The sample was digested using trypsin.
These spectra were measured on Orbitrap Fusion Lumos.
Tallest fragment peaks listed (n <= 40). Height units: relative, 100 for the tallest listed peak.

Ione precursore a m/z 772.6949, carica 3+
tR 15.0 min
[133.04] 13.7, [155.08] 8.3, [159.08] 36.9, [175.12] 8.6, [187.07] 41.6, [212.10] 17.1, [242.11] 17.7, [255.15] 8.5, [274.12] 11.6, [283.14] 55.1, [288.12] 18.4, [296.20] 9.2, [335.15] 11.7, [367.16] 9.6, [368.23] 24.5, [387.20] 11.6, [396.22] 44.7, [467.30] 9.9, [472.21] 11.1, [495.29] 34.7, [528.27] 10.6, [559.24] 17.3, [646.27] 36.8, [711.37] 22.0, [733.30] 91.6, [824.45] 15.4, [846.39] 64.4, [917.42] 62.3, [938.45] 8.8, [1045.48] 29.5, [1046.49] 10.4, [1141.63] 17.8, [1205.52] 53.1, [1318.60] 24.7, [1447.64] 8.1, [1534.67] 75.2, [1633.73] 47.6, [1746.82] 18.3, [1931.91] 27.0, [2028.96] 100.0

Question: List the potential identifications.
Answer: {"DATPGGAIVSELC[Carbamidomethyl]QALSSSHC[Carbamidomethyl]R": "99%"}

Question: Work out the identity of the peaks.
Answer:
y1	175.12
y2	335.15
y3	472.21
y4	559.24
y5	646.27
y6	733.30
y6^2+	367.16
y7	846.39
y8	917.42
y9	1045.48
y10	1205.52
y11	1318.60
y12	1447.64
y13	1534.67
y14	1633.73
y15	1746.82
y18	1931.91
y19	2028.96
b2	187.07
b3	288.12
a2	159.08
PG internal	155.08
PGG internal	212.10
LC[Carbamidomethyl] internal	274.12
PGGA internal	283.14
PGGAI internal	396.22
PGGAIV internal	495.29
imm(C(cam))	133.04